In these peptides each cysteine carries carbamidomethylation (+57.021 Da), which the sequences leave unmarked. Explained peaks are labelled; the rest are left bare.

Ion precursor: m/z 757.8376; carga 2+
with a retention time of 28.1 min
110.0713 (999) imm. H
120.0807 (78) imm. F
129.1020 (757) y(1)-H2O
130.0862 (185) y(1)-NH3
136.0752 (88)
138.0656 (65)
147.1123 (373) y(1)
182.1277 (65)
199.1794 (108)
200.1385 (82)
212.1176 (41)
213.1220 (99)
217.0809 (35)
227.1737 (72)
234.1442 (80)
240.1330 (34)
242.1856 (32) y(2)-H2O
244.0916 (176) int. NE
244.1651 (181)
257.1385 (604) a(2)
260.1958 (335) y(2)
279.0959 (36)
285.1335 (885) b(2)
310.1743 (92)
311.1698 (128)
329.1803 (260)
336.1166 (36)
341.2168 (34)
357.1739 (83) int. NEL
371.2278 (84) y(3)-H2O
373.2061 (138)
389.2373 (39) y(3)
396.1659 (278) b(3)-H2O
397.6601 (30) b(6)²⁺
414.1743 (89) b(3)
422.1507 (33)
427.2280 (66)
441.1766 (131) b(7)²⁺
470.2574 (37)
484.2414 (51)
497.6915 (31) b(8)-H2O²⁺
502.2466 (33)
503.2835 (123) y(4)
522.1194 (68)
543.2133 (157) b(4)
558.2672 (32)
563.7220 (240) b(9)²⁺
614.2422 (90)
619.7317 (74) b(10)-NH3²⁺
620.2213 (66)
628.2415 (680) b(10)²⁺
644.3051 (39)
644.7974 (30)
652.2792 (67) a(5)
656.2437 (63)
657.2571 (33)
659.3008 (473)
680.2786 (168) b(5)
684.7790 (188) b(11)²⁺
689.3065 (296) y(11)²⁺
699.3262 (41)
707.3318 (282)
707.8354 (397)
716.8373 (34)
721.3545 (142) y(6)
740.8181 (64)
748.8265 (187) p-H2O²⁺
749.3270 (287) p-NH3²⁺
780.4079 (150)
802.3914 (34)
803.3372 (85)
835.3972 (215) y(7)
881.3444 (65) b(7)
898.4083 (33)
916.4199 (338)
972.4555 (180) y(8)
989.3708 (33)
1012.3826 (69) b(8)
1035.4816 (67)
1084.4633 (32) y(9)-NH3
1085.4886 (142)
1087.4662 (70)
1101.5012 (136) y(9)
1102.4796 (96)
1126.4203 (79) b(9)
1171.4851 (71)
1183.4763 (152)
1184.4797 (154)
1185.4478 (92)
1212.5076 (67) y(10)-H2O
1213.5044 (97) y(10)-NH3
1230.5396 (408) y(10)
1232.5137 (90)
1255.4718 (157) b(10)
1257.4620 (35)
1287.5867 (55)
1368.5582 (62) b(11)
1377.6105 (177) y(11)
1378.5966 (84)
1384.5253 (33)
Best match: HFEEHNSMNELK - 99%
PTMs: none
Molecular formula: C64H95N19O22S
Monoisotopic mass: 1513.6620 Da
Backbone bonds with an ion: 11 of 11
Protein match: Nucleolar and spindle-associated protein 1 (NUSAP1, Q9BXS6)
Species: Homo sapiens
Observed mass: 1513.661 Da

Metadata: Sample: Homo sapiens. Experimental condition: strain: K562; treatment: none (nuclear proteome); extract: nuclear extract, FASP digest; method: label-free, SAX fractionation; fraction: SAX pH 8. Proteolytic enzyme: trypsin. Fragmentation was carried out by HCD.